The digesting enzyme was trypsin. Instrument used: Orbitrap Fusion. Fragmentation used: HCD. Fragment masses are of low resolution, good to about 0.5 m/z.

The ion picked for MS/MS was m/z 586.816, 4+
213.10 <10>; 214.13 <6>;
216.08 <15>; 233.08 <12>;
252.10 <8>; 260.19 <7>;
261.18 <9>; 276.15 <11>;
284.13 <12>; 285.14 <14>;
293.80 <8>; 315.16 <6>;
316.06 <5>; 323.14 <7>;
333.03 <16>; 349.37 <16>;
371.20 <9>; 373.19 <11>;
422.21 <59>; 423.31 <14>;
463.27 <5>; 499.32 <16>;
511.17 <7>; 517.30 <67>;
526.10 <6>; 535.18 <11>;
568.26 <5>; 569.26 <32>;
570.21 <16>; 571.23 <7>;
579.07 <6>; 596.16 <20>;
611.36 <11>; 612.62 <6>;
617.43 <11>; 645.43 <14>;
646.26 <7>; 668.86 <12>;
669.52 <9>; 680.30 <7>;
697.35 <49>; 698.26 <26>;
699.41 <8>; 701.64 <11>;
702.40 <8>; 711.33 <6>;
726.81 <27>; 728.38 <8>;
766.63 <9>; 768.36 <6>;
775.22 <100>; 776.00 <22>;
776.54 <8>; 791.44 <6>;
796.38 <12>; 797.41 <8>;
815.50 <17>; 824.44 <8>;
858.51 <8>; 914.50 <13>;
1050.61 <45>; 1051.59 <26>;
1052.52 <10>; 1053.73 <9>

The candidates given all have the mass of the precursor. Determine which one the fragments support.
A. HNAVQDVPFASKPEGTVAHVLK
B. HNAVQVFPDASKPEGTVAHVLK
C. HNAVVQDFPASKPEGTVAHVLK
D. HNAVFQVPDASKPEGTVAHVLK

D, peptide HNAVFQVPDASKPEGTVAHVLK.

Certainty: 99%
Annotated peaks: 260.19: y2, 284.13: y5++, 1050.61: y10, 668.86: y13++, 775.22: y15++, 517.30: y15+++, 252.10: b2, 323.14: b3, 422.21: b4, 569.26: b5, 285.14: b5++, 697.35: b6, 349.37: b6++, 796.38: b7, 815.50: y16-H2O++, 680.30: b6-NH3, 824.44: y8 or y16++, 423.31: b4 iso1, 570.21: b5 iso1, 698.26: b6 iso1, 797.41: b7 iso1, 1051.59: y10 iso1